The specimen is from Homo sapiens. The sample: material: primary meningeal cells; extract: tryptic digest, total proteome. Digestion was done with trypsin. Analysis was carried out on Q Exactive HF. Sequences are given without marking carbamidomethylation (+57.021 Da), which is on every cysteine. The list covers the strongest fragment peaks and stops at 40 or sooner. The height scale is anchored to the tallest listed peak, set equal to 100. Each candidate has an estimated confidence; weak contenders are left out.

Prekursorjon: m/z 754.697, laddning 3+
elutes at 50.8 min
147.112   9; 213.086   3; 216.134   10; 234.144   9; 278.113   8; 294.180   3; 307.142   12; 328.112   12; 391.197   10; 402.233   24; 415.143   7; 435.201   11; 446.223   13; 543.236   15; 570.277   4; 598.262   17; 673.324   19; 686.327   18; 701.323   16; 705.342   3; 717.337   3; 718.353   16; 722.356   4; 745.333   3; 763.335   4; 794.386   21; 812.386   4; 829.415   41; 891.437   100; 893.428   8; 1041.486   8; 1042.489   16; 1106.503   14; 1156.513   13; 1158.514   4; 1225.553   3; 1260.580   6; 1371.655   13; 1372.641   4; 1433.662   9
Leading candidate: RPMGQMKPDDSKPPVYGACK
Match confidence: very strong, 99%
Calculated monoisotopic mass: 2261.0755 Da
Bonds covered: 11 of 19
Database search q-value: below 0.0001
Protein match: Fumarylacetoacetase (FAH, P16930)
Protein positions: 175-194
Protein's organism: Homo sapiens
Neutral mass: 2261.069 Da
Identified fragments:
| m/z | ion |
|---|---|
| 147.112 | y1 |
| 213.086 | internal PD |
| 216.134 | internal SK |
| 294.180 | internal PPV |
| 307.142 | y2 |
| 328.112 | internal PDD |
| 391.197 | internal VYGA |
| 415.143 | internal PDDS |
| 435.201 | y4 |
| 446.223 | y8++ |
| 543.236 | internal PDDSK |
| 570.277 | b5 |
| 598.262 | y5 |
| 673.324 | a6 |
| 686.327 | b12++ |
| 701.323 | b6 |
| 717.337 | y13++ |
| 794.386 | y7 |
| 812.386 | b7-NH3 |
| 829.415 | b7 |
| 891.437 | y8 |
| 1041.486 | b9 |
| 1156.513 | b10 |
| 1225.553 | b11-H2O |
| 1371.655 | b12 |
| 1433.662 | y13 |